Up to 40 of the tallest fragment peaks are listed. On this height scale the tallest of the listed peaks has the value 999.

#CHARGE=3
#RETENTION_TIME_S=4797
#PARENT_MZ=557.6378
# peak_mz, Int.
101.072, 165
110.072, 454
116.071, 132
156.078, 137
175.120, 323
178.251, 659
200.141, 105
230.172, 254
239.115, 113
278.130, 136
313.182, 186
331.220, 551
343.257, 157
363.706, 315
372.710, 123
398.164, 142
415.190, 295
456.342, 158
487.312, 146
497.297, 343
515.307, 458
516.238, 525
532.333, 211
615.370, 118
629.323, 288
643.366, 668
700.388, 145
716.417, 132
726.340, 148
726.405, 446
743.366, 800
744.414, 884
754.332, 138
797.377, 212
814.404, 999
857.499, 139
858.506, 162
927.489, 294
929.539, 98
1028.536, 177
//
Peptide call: [+229.1629]-TPSQTLANLTHCR (99%)
Modifications: a TMT 6/10/11-plex tag on the N-terminus
Chemical formula: C67[13C]4H120N21[15N]O22S
Monoisotopic mass: 1669.8773 Da
Error: +8.5 ppm
Backbone bonds with an ion: 11 of 12
From protein: CO dehydrogenase/acetyl-CoA synthase delta subunit, TIM barrel (Dhaf_2796, B8FXA1)
Location: 234-246
Measured neutral mass: 1669.892 Da
Assigned peaks: 101.072 -> immonium Q, 110.072 -> immonium H, 175.120 -> y1, 230.172 -> cleaved tag, 239.115 -> internal TH, 278.130 -> y2, 331.220 -> b1, 398.164 -> y3-NH3, 415.190 -> y3, 487.312 -> a3, 497.297 -> b3-H2O, 515.307 -> b3, 516.238 -> y4, 615.370 -> a4, 629.323 -> y5, 643.366 -> b4, 716.417 -> a5, 726.340 -> y6-NH3, 726.405 -> b5-H2O, 743.366 -> y6, 744.414 -> b5, 797.377 -> y7-NH3, 814.404 -> y7, 857.499 -> b6, 927.489 -> y8, 1028.536 -> y9

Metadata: The sample derives from Desulfitobacterium hafniense DCB-2. Proteins were proteolysed with trypsin. For these measurements the instrument was Orbitrap Fusion Lumos and fragmentation was done by HCD.